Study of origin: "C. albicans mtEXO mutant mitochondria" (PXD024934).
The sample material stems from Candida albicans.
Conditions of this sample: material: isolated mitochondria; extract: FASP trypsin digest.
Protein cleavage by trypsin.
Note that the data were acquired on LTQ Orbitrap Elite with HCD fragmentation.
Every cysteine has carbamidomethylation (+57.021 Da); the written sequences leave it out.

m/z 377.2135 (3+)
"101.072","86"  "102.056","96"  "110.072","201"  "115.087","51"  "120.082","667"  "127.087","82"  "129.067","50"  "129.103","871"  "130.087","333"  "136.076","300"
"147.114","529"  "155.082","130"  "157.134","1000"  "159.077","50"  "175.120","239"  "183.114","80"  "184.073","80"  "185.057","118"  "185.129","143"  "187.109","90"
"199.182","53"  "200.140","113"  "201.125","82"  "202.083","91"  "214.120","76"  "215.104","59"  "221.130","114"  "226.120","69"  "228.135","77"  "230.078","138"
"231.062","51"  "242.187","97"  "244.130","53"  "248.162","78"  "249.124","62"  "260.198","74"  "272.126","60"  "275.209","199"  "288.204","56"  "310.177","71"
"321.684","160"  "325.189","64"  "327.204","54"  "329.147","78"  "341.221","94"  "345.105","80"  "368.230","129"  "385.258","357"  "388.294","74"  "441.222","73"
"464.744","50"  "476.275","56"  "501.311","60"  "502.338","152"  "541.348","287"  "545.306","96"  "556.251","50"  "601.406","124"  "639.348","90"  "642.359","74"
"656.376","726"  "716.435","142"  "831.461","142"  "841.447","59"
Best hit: ALNDDVNLKK [0.99]
Theoretical neutral mass: 1128.6139 Da | Error: +4.2 ppm | Matched intensity: 39% | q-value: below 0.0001 | Taxon: Candida albicans | Stretches of unproven order: A1-L2
Matched peaks:
"101.072","86"[?]  "102.056","96"[?]  "110.072","201"[?]  "115.087","51"[?]  "120.082","667"[?]  "127.087","82"[?]  "129.067","50"[?]  "129.103","871"[y1-H2O]  "130.087","333"[y1-NH3]  "136.076","300"[?]
"147.114","529"[y1]  "155.082","130"[?]  "157.134","1000"[a2]  "159.077","50"[?]  "175.120","239"[?]  "183.114","80"[?]  "184.073","80"[?]  "185.057","118"[?]  "185.129","143"[b2]  "187.109","90"[?]
"199.182","53"[?]  "200.140","113"[?]  "201.125","82"[?]  "202.083","91"[?]  "214.120","76"[?]  "215.104","59"[?]  "221.130","114"[?]  "226.120","69"[?]  "228.135","77"[?]  "230.078","138"[?]
"231.062","51"[?]  "242.187","97"[?]  "244.130","53"[?]  "248.162","78"[?]  "249.124","62"[?]  "260.198","74"[?]  "272.126","60"[?]  "275.209","199"[y2]  "288.204","56"[?]  "310.177","71"[?]
"321.684","160"[?]  "325.189","64"[?]  "327.204","54"[int(VNL)]  "329.147","78"[int(DVN)]  "341.221","94"[?]  "345.105","80"[int(NDD)]  "368.230","129"[?]  "385.258","357"[?]  "388.294","74"[y3]  "441.222","73"[?]
"464.744","50"[y8-NH3 2+]  "476.275","56"[?]  "501.311","60"[?]  "502.338","152"[y4]  "541.348","287"[?]  "545.306","96"[?]  "556.251","50"[?]  "601.406","124"[y5]  "639.348","90"[?]  "642.359","74"[?]
"656.376","726"[?]  "716.435","142"[y6]  "831.461","142"[y7]  "841.447","59"[?]